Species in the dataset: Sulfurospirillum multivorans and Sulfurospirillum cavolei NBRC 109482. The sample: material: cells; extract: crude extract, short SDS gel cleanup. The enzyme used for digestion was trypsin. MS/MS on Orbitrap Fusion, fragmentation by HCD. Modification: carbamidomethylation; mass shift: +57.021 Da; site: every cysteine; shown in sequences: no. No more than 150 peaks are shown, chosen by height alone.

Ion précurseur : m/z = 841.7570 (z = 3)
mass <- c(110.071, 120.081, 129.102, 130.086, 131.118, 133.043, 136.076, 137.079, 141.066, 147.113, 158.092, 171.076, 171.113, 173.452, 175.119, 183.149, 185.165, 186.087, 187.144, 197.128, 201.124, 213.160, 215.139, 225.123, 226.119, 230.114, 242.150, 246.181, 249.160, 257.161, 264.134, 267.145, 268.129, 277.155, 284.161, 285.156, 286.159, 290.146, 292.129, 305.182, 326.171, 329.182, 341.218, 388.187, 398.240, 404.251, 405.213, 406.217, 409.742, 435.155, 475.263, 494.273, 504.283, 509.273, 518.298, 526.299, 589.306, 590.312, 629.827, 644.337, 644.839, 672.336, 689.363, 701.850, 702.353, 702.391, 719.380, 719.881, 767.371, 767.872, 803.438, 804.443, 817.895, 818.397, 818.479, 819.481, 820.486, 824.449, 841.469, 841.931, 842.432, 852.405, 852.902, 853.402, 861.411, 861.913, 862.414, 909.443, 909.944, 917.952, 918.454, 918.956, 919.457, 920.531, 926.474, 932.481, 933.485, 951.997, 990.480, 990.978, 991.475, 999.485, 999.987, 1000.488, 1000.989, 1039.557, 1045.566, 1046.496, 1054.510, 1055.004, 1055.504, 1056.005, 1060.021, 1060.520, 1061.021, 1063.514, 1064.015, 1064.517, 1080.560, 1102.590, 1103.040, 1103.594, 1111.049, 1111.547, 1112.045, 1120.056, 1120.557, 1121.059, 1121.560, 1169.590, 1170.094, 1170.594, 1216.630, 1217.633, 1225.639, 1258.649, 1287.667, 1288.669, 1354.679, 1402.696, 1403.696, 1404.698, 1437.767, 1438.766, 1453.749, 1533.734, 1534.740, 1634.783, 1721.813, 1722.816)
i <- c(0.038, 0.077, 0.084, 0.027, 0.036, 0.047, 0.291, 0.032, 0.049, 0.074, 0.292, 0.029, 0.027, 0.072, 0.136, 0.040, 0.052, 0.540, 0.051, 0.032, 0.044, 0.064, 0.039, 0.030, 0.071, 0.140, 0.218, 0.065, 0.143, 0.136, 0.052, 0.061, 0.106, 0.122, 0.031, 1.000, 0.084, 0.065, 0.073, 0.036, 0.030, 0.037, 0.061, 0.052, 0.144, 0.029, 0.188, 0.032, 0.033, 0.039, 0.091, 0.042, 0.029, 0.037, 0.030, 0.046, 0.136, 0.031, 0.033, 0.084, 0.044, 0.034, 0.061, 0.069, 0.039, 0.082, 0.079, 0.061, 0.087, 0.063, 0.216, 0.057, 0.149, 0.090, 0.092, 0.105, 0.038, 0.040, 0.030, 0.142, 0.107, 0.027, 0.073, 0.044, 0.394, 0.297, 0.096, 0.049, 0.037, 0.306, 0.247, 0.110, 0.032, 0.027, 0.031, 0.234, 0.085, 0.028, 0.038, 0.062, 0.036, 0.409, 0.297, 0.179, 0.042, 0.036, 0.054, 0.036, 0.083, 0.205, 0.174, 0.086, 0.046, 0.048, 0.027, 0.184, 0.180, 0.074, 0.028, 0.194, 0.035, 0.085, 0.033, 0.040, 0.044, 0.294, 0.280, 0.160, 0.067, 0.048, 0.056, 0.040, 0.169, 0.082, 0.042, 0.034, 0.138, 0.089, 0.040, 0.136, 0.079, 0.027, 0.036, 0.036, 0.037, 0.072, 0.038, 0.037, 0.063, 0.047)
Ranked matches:
#1 NAVLQYLSTMDANGLETLNGKDR, firm
Modifications: none
Elemental formula: C106H175N31O38S
Matched intensity: 83%
Measured neutral mass: 2522.249 Da
Fragment assignments: 175.119: y1; 290.146: y2; 475.263: y4; 589.306: y5; 702.391: y6; 803.438: y7; 932.481: y8; 1045.566: y9; 1102.590: y10; 1216.630: y11; 1287.667: y12; 644.337: y12(2+); 1402.696: y13; 701.850: y13(2+); 1533.734: y14; 767.371: y14(2+); 1634.783: y15; 817.895: y15(2+); 1721.813: y16; 861.411: y16(2+); 917.952: y17(2+); 999.485: y18(2+); 1063.514: y19(2+); 1120.056: y20(2+); 1169.590: y21(2+); 186.087: b2; 285.156: b3; 398.240: b4; 526.299: b5; 689.363: b6; 852.405: y16-18(2+); 852.902: y16-17(2+); 909.443: y17-17(2+); 990.480: y18-18(2+); 990.978: y18-17(2+); 1054.510: y19-18(2+); 1055.004: y19-17(2+); 1111.049: y20-18(2+); 267.145: b3-18; 268.129: b3-17; 509.273: b5-17; 672.336: b6-17; 158.092: a2; 257.161: a3; 171.113: internal-AV; 185.165: internal-VL-28; 187.144: internal-TL-28; 197.128: internal-TL-18; 201.124: internal-LS; 213.160: internal-VL; 215.139: internal-TL; 242.150: internal-LQ; 249.160: internal-YL-28; 264.134: internal-QY-28; 277.155: internal-YL; 292.129: internal-QY; 329.182: internal-TLN; 341.218: internal-VLQ; 405.213: internal-LQY; 435.155: internal-STMD; 504.283: internal-VLQY; 518.298: internal-LQYL; 136.076: imm(Y); 137.079: imm(Y) iso1; 286.159: b3 iso1; 406.217: internal-LQY iso1; 590.312: y5 iso1; 644.839: y12(2+) iso1; 702.353: y13(2+) iso1; 767.872: y14(2+) iso1; 804.443: y7 iso1; 818.397: y15(2+) iso1; 853.402: y16-17(2+) iso1; 861.913: y16(2+) iso1; 862.414: y16(2+) iso2; 909.944: y17-17(2+) iso1; 918.454: y17(2+) iso1; 918.956: y17(2+) iso2; 919.457: y17(2+) iso3; 933.485: y8 iso1; 991.475: y18-17(2+) iso1; 999.987: y18(2+) iso1; 1000.488: y18(2+) iso2; 1000.989: y18(2+) iso3; 1055.504: y19-17(2+) iso1; 1056.005: y19-17(2+) iso2; 1064.015: y19(2+) iso1; 1064.517: y19(2+) iso2; 1103.594: y10 iso1; 1111.547: y20-18(2+) iso1; 1112.045: y20-18(2+) iso2; 1120.557: y20(2+) iso1; 1121.059: y20(2+) iso2; 1121.560: y20(2+) iso3; 1170.094: y21(2+) iso1; 1170.594: y21(2+) iso2; 1217.633: y11 iso1; 1288.669: y12 iso1; 1403.696: y13 iso1; 1404.698: y13 iso2; 1534.740: y14 iso1; 1722.816: y16 iso1